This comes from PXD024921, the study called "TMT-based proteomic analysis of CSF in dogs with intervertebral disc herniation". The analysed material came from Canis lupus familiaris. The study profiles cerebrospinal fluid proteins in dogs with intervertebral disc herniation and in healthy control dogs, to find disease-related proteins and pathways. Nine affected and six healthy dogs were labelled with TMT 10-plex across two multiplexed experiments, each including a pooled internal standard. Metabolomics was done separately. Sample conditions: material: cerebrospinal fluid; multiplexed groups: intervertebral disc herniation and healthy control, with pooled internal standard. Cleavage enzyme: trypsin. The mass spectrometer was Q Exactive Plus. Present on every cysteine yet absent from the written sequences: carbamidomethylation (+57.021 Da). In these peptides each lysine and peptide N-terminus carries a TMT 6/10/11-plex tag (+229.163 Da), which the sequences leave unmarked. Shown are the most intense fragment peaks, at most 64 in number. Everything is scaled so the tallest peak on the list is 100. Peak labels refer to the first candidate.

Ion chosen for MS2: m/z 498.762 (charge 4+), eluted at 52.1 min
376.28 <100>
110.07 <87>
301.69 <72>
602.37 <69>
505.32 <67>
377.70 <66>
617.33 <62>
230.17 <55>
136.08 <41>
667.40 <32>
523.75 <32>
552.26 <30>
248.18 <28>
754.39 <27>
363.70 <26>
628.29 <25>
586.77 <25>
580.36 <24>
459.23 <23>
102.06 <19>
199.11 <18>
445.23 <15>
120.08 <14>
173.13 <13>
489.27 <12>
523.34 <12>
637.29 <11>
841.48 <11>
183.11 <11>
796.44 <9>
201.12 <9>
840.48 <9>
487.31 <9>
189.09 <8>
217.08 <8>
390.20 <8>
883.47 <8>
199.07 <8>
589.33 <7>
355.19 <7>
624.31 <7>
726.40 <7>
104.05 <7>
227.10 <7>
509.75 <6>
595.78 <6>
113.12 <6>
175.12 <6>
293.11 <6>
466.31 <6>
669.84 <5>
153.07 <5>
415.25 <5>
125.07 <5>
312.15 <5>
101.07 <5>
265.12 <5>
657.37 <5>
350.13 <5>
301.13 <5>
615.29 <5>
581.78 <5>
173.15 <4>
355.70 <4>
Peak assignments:
* 376.28 = y1
* 505.32 = y2
* 602.37 = y3
* 301.69 = y3++
* 390.20 = b1
* 489.27 = b2
* 617.33 = b3
* 754.39 = b4
* 377.70 = b4++
* 459.23 = b5++
* 523.75 = b6++
* 552.26 = b7++
* 595.78 = b8++
* 487.31 = y2-H2O
* 586.77 = b8-H2O++
* 637.29 = b9-H2O++
* 589.33 = a3
* 726.40 = a4
* 173.13 = internal-TV-CO
* 183.11 = internal-TV-H2O
* 189.09 = internal-ST
* 199.11 = internal-PE-CO
* 201.12 = internal-TV
* 227.10 = internal-PE
* 265.12 = internal-YE-CO
* 293.11 = internal-YE
* 301.13 = internal-HY
* 350.13 = internal-YEG
* 101.07 = immonium Q
* 102.06 = immonium E
* 110.07 = immonium H
* 136.08 = immonium Y
* 230.17 = whole tag
Candidate: CVQHYEGSTVPEK (0.99)
PTMs: only the fixed ones
Monoisotopic mass: 1991.0188 Da
Neutral mass: 1991.019 Da
Residues whose order the peaks leave open: T9-V10